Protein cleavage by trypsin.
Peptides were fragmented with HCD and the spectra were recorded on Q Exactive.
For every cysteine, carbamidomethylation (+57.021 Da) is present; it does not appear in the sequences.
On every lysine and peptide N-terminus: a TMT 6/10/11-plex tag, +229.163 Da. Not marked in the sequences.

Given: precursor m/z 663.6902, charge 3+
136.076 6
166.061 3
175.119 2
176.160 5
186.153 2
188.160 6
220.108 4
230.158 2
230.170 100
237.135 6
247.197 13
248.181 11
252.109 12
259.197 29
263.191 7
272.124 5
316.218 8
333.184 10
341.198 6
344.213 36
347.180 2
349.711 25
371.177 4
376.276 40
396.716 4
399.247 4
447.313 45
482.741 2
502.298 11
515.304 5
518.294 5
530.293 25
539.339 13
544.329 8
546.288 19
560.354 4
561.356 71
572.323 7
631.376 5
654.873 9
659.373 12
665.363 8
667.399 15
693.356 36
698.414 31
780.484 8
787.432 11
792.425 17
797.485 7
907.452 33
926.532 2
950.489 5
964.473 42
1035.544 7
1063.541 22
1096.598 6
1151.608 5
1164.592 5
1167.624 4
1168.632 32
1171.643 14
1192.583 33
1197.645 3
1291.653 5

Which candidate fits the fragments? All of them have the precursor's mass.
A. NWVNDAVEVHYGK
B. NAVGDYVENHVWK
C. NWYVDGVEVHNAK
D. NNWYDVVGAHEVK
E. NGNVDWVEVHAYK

Chosen: C (NWYVDGVEVHNAK). Compare the matched b and y ions: 3 for A, 2 for B, 18 for C, 3 for D and 3 for E.

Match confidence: 99%
Assignments: {"y1": 376.276, "y2": 447.313, "y3": 561.356, "y4": 698.414, "y4^2": 349.711, "y5": 797.485, "y5^2": 399.247, "y6": 926.532, "y9": 1197.645, "b1": 344.213, "b2": 530.293, "b3": 693.356, "b4": 792.425, "b5": 907.452, "b6": 964.473, "b7": 1063.541, "b8": 1192.583, "b9": 1291.653, "y3-NH3": 544.329, "y4-NH3^2": 341.198, "a1": 316.218, "a2": 502.298, "a3": 665.363, "a7": 1035.544, "a8": 1164.592, "internal VH": 237.135, "internal HN": 252.109, "internal VDG": 272.124, "immonium Y": 136.076, "cleaved tag": 230.170}